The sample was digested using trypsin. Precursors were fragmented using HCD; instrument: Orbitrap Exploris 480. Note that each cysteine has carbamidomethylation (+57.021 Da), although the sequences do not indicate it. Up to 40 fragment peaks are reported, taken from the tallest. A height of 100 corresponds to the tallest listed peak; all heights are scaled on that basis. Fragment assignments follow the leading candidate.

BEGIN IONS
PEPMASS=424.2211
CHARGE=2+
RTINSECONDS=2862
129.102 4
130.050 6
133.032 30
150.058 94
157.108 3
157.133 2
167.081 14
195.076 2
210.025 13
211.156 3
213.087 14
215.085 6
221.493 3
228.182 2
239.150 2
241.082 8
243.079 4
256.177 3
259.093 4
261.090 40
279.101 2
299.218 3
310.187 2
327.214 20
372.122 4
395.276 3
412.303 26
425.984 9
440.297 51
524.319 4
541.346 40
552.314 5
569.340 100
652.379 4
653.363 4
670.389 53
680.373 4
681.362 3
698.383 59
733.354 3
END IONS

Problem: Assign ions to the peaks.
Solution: y1+ +M 150.058; y2+ +E 279.101; b2+ +RV 256.177; b3+ +A 327.214; b4+ +L 440.297; b5+ +E 569.340; b6+ +E 698.383; y2-H2O+ 261.090; b2-NH3+ 239.150; b3-NH3+ 310.187; b5-NH3+ 552.314; b6-H2O+ 680.373; b6-NH3+ 681.362; a2+ 228.182; a3+ 299.218; a4+ 412.303; a5+ 541.346; a6+ 670.389; int(EE-H2O) 241.082; int(EE) 259.093

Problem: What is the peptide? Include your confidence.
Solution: RVALEEM (prob. 98%)